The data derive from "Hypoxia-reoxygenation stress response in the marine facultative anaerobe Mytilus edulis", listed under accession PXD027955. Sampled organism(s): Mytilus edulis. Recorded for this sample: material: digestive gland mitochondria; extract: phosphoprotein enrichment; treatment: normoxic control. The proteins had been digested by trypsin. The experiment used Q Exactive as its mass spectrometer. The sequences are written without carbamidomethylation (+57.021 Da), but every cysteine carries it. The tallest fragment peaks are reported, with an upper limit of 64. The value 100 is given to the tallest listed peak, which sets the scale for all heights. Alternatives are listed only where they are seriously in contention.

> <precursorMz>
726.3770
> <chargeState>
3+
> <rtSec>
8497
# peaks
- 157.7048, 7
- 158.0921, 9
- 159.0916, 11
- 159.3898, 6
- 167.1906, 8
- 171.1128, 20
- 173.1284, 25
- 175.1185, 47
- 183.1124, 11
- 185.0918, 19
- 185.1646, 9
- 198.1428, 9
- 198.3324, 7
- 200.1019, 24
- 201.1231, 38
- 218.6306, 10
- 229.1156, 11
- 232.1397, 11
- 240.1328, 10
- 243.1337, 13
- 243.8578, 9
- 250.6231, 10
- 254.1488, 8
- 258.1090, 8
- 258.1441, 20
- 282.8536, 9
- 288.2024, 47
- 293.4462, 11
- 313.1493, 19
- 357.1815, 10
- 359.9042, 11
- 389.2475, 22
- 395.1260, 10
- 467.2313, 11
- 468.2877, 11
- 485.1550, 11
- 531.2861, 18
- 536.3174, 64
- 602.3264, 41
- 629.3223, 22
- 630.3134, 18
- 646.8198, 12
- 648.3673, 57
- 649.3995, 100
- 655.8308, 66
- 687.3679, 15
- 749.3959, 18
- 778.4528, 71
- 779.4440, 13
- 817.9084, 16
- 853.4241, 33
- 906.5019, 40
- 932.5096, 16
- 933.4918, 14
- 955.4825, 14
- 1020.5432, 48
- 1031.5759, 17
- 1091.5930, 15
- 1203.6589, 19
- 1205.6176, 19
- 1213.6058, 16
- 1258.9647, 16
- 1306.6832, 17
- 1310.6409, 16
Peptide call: VASLEEELTNANQELFTLR (firm, 99%)
Formula: C94H153N25O34 | Monoisotopic mass: 2176.1012 Da | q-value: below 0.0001 | Protein: Liprin-alpha-3,Liprin-alpha-1,Kazrin,Liprin-alpha -2,Liprin-alpha,Liprin-alpha-4 (MEDL_61073, A0A8S3UUT9) | Position in protein: 182-200 | Residues whose order the peaks leave open: V1-A2, L4-E6, E7-L8
Ion assignments: 158.0921 = y1-NH3+, 171.1128 = b2+, 173.1284 = internal SL-CO, 175.1185 = y1+, 183.1124 = internal SL-H2O, 201.1231 = internal SL, 240.1328 = b3-H2O+, 243.1337 = internal LE, 258.1090 = internal QE, 258.1441 = b3+, 288.2024 = y2+, 389.2475 = y3+, 536.3174 = y4+, 629.3223 = b6+, 649.3995 = y5+, 778.4528 = y6+, 853.4241 = b8-H2O+, 906.5019 = y7+, 1020.5432 = y8+, 1091.5930 = y9+, 1205.6176 = y10+, 1306.6832 = y11+